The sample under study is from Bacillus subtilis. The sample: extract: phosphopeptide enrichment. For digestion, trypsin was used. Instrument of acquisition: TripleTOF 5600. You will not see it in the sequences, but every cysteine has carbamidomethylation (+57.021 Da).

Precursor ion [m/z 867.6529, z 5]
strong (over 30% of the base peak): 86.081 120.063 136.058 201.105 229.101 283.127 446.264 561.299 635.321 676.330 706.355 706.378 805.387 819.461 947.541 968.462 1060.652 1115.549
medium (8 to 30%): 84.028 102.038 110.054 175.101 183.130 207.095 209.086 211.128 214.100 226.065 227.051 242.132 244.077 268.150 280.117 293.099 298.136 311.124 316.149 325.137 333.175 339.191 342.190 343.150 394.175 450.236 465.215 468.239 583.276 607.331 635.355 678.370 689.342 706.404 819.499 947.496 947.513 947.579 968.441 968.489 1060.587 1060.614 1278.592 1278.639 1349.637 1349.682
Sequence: LQANAHAIQLPIGAEDNFEGIIDLVENVAYFYEDDLGTR
Probability correct: 60%
Other candidates: other [40%]
Precursor neutral mass: 4333.228 Da
Identified fragments: 446.264 is y4, 561.299 is y5, 583.276 is int PIGAED, 607.331 is a6, 635.321 is b6, 676.330 is y6, 678.370 is a7, 689.342 is b7-17, 706.355 is b7, 819.461 is b8, 947.513 is b9, 968.441 is y8, 1060.587 is b10